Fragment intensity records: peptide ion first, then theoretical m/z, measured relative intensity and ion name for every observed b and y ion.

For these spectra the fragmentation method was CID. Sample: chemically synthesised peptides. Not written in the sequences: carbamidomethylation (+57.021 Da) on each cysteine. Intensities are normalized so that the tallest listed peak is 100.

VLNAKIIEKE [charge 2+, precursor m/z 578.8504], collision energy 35
<pre>
505.324   100 b9++
759.461   61 y6
472.774   59 y8++
944.541   54 y8
1009.640   54 b9
881.545   51 b8
529.316   28 y9++
752.503   28 b7
631.366   24 y5
639.419   21 b6
830.498   18 y7
276.155   17 y2
518.282   17 y4
213.160   13 b2
398.240   13 b4
405.198   11 y3
327.203   10 b3
526.335   10 b5
441.276   6 b8++
380.234   4 y6++
1057.625   4 y9
376.755   3 b7++
415.753   3 y7++
316.187   1 y5++
</pre>

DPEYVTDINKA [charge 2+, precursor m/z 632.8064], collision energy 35
<pre>
760.420   100 y7
604.261   95 b5
661.352   81 y6
505.193   58 b4
923.483   49 y8
933.420   47 b8
588.283   43 b10++
342.130   41 b3
1047.463   38 b9
560.304   32 y5
575.293   25 y10++
705.309   23 b6
820.336   19 b7
445.277   15 y4
332.193   13 y3
1052.526   9 y9
213.087   6 b2
526.767   6 y9++
218.150   5 y2
380.714   3 y7++
462.245   1 y8++
1175.558   1 b10
</pre>

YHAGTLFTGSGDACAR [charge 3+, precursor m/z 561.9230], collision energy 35
<pre>
649.272   100 y6
447.690   65 y9++
790.388   61 b7
592.251   55 y5
518.248   52 b10++
793.326   52 y8
736.304   48 y7
477.224   45 y4
446.222   42 b8++
604.273   42 b12++
397.167   35 y8++
546.759   32 b11++
891.436   32 b8
406.187   29 y3
643.320   29 b6
639.791   26 b13++
301.130   23 b2
474.732   19 b9++
719.806   19 b14++
755.325   19 b15++
395.698   16 b7++
521.225   16 y10++
368.656   13 y7++
530.236   13 b5
246.156   10 y2
894.373   10 y9
948.457   10 b9
175.119   6 y1
325.140   6 y6++
372.167   6 b3
628.290   6 y12++
656.801   6 y13++
692.320   6 y14++
</pre>

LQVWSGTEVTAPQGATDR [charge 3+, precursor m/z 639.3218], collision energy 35
<pre>
744.363   100 y7
837.908   79 y16++
372.685   55 y7++
788.374   45 y15++
242.150   24 b2
1172.595   24 b11
341.218   17 b3
519.252   17 y5
527.298   14 b4
815.401   14 y8
901.441   14 b8
408.204   10 y8++
623.307   10 y12++
695.334   10 y14++
916.448   10 y9
1000.510   10 b9
458.728   7 y9++
572.783   7 y11++
614.330   7 b5
1101.557   7 b10
508.262   3 y10++
772.399   3 b7
</pre>

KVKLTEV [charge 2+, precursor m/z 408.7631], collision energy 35
<pre>
688.424   100 y6
350.224   88 b6++
589.356   51 y5
699.440   50 b6
570.397   22 b5
228.171   21 b2
469.350   16 b4
356.266   11 b3
348.177   10 y3
247.129   9 y2
461.261   9 y4
118.086   7 y1
344.716   6 y6++
285.702   2 b5++
</pre>

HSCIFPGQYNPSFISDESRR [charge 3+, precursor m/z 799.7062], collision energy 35
<pre>
876.919   100 y15++
1087.010   75 y18++
1130.526   60 y19++
950.453   54 y16++
1006.995   37 y17++
645.281   16 b5
768.340   9 b13++
274.151   8 y4++
828.392   8 y14++
498.213   7 b4
597.299   6 y10++
742.334   6 b6
868.398   6 b15++
547.295   5 y4
654.321   5 y11++
1112.000   5 b19++
651.290   3 b11++
735.852   3 y12++
1009.506   3 y8
1090.477   3 b9
331.220   2 y2
385.129   2 b3
418.252   2 y3
545.742   2 b9++
548.773   2 y9++
749.354   2 y6
862.438   2 y7
925.912   2 b16++
927.414   2 b8
1193.591   2 y10
1204.520   2 b10
225.098   1 b2
400.181   1 b7++
662.322   1 y5
1470.697   1 y12
</pre>

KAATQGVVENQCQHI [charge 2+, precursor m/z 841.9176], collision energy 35
<pre>
1027.463   100 y8
776.370   80 b14++
928.394   69 y7
1183.552   68 y10
799.352   54 y6
1414.674   48 b13
755.441   47 b8
656.373   43 b7
1126.531   38 y9
884.484   32 b9
557.250   25 y4
1412.659   17 y12
269.161   15 y2
998.527   15 b10
1286.616   15 b12
500.283   14 b5
777.870   13 y14++
685.309   11 y5
1311.611   8 y11
397.219   7 y3
1483.696   7 y13
1554.733   6 y14
328.690   5 b7++
643.812   5 b12++
742.352   5 y13++
372.224   4 b4
706.833   4 y12++
271.176   3 b3
514.235   3 y8++
592.280   3 y10++
442.745   2 b9++
563.769   2 y9++
378.224   1 b8++
707.841   1 b13++
</pre>

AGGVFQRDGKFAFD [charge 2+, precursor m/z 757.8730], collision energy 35
<pre>
691.354   100 b13++
617.820   82 b12++
1016.527   65 b10
582.301   64 b11++
831.411   50 b8
684.335   28 y6
716.384   23 b7
888.432   21 b9
615.799   17 y10++
627.314   15 y5
693.844   15 y12++
499.219   14 y4
1230.590   14 y10
281.113   13 y2
955.463   13 y8
1163.596   13 b11
508.767   11 b10++
722.354   10 y13++
1083.522   9 y9
1234.633   8 b12
285.156   7 b4
432.224   7 b5
799.362   6 y7
560.283   5 b6
665.333   5 y11++
542.265   4 y9++
352.150   2 y3
400.185   2 y7++
444.720   2 b9++
</pre>

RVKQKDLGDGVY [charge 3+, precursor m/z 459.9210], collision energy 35
<pre>
598.841   100 b11++
182.081   69 y1
549.307   51 b10++
520.796   21 b9++
384.272   19 b3
434.772   6 b7++
512.330   3 b4
281.150   2 y2
338.171   2 y3
640.425   2 b5
463.283   1 b8++
</pre>